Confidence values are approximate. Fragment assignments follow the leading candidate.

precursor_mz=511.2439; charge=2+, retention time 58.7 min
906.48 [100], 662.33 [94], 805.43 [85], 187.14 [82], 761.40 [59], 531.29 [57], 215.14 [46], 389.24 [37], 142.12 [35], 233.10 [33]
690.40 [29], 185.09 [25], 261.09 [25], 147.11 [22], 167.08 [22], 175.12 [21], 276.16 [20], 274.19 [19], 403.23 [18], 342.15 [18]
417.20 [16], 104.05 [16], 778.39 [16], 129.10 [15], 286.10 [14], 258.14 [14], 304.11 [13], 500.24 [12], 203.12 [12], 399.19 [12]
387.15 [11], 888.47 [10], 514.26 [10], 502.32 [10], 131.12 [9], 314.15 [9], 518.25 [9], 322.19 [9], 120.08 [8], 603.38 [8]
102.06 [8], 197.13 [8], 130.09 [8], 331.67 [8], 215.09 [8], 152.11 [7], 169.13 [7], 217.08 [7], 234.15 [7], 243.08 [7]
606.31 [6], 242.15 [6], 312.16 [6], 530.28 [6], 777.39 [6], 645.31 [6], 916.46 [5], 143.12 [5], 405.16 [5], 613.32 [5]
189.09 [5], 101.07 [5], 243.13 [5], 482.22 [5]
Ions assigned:
y1	175.12
y2	274.19
y3	403.23
y4	531.29
y5	662.33
y5^2	331.67
y6	761.40
b2	261.09
y4-17	514.26
y5-17	645.31
b2-18	243.08
b3-18	342.15
a1	102.06
a2	233.10
immonium Q	101.07
immonium M	104.05
Sequence: EMVMQEVR
Estimated probability: 0.99
Competing matches: none
Elemental formula: C41H72N12O14S2
Monoisotopic mass: 1020.4732 Da
Share of listed intensity explained: 33%
Bond coverage: 6 of 7
Residues the ladder does not order: E1-M2

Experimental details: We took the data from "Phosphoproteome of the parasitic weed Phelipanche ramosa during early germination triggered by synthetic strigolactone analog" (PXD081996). Enzyme used for proteolysis: trypsin. Spectra were acquired by HCD fragmentation; the instrument was Orbitrap Exploris 240.